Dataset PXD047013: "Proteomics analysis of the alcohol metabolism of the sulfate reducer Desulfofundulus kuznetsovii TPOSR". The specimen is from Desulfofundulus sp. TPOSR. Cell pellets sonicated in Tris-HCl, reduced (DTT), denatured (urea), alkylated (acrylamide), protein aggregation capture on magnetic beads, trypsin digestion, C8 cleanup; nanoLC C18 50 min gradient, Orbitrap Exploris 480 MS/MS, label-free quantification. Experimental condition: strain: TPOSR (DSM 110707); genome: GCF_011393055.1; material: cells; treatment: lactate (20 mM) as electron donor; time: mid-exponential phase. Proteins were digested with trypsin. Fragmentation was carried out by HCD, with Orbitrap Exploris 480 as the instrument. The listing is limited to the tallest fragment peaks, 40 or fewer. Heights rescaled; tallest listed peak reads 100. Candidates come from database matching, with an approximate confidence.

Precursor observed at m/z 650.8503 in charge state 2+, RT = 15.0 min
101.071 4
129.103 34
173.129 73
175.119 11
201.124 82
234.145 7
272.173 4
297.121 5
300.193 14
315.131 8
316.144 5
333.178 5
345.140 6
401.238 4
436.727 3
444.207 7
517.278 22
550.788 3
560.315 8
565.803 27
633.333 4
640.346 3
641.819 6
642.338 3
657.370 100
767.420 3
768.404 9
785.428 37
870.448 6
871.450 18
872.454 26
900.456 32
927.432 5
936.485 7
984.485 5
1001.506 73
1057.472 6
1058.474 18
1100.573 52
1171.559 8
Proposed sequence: TVVTDQPGSLQR
Confidence in the match: 0.99
Formula: C54H93N17O20
Precursor error: +6.0 ppm
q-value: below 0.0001
Neutral mass: 1299.686 Da
Order taken from the database: T1-V2, G8-Q11
Fragment annotation:
imm. Q: 101.071
a2+: 173.129
y1+: 175.119
b2+: 201.124
b3+: 300.193
int(TDQ): 345.140
b4+: 401.238
int(VTDQ): 444.207
y10++: 550.788
y5+: 560.315
y6-NH3+: 640.346
parent-NH3++: 642.338
y6+: 657.370
y7-H2O+: 767.420
y7-NH3+: 768.404
y7+: 785.428
y8+: 900.456
y9-NH3+: 984.485
y9+: 1001.506
y10+: 1100.573